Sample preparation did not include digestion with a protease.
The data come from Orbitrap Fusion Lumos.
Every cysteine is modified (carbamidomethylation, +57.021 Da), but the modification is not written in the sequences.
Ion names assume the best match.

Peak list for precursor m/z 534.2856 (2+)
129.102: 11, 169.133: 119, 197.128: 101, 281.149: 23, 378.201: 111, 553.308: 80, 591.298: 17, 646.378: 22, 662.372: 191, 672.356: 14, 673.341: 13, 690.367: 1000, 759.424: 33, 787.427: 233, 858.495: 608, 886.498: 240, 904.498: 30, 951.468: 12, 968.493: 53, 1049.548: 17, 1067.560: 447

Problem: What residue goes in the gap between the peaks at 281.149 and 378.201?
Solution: A difference of 97.052 is observed; it matches proline (P), residue mass 97.053.

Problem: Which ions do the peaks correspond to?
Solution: 281.149 is y2, 378.201 is y3, 968.493 is y8, 197.128 is b2, 553.308 is b5, 690.367 is b6, 787.427 is b7, 951.468 is y8-NH3, 672.356 is b6-H2O, 673.341 is b6-NH3, 169.133 is a2, 662.372 is a6, 759.424 is a7, 1067.560 is p, 591.298 is internal PRAEH

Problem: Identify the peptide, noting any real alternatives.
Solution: VPRAEHPVY (prob. 0.99)